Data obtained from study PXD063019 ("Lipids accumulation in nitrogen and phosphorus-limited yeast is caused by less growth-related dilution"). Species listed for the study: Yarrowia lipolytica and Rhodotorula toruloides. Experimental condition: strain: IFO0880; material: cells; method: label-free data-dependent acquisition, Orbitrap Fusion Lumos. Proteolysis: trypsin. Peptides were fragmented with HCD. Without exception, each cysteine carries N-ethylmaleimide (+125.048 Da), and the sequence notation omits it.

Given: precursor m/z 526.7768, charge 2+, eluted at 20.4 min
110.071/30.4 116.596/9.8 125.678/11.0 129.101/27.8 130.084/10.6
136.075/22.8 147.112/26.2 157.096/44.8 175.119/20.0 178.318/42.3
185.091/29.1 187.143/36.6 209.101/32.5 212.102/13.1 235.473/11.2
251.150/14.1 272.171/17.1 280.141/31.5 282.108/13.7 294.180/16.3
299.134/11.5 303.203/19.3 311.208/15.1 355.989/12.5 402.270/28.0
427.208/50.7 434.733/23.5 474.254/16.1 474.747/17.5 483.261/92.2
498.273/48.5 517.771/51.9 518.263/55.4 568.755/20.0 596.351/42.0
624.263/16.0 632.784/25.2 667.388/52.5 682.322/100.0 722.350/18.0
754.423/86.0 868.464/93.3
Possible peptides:
1) SPNSAGHVGVK (prob. 0.99)
Modifications: none
Monoisotopic mass: 1051.5411 Da
Mass error: -1.9 ppm
Backbone bonds with an ion: 8 of 10
Precursor neutral mass: 1051.539 Da
Cleavage: one end was not made by the enzyme
Ion assignments:
110.07,imm H
129.10,y1-18
130.08,y1-17
147.11,y1
157.10,a2
185.09,b2
212.10,PN internal
282.11,b3-17
299.13,b3
303.20,y3
402.27,y4
434.73,y9^2+
474.25,y10-18^2+
474.75,y10-17^2+
483.26,y10^2+
517.77,p-18^2+
518.26,p-17^2+
596.35,y6
667.39,y7
754.42,y8
868.46,y9